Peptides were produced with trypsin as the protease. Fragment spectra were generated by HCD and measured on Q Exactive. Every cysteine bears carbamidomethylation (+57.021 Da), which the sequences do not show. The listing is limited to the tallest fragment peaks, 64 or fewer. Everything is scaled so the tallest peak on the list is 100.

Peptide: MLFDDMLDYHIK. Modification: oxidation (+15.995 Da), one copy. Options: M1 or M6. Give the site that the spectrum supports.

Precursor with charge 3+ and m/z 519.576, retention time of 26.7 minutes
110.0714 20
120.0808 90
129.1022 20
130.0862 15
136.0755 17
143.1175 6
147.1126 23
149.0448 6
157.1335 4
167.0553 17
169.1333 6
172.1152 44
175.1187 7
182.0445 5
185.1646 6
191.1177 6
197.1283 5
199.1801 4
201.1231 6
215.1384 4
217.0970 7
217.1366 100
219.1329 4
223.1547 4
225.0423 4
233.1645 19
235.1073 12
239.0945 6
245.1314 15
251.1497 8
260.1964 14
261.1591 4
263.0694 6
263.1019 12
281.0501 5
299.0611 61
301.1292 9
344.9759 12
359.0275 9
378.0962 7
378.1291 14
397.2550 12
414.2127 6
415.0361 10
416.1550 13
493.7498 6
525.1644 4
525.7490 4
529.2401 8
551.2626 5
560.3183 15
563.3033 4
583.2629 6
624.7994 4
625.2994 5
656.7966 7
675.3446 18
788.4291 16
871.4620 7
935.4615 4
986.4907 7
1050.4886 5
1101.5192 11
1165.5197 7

Site = M6; peptide = MLFDDM(+15.99)LDYHIK. The modification must be on M6, not on M1, to fit b2 at 245.1314, y10++ at 656.7966 and y9 at 1165.5197.

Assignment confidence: 0.99
Fragment annotation:
217.1366 → a2
120.0808 → F immonium
147.1126 → y1
110.0714 → H immonium
129.1022 → y1-H2O
233.1645 → int LF-CO
675.3446 → y5
136.0755 → Y immonium
788.4291 → y6
245.1314 → b2
560.3183 → y4
130.0862 → y1-NH3
260.1964 → y2
378.1291 → int FDD
416.1550 → int DYH
235.1073 → int FD-CO
397.2550 → y3
263.1019 → int FD
1101.5192 → y9-CH4SO
301.1292 → int YH
251.1497 → int HI
529.2401 → int LDYH
986.4907 → y8-CH4SO
871.4620 → y7-CH4SO
378.0962 → int DDM(+15.99)
1165.5197 → y9
656.7966 → y10++
414.2127 → int YHI
493.7498 → y8-CH4SO++
583.2629 → y9++
263.0694 → int DM(+15.99)
551.2626 → y9-CH4SO++
625.2994 → y10-CH4SO++ 13C
1050.4886 → y8
624.7994 → y10-CH4SO++
261.1591 → int LF
223.1547 → int HI-CO
525.7490 → y8++
935.4615 → y7
525.1644 → int FDDM(+15.99)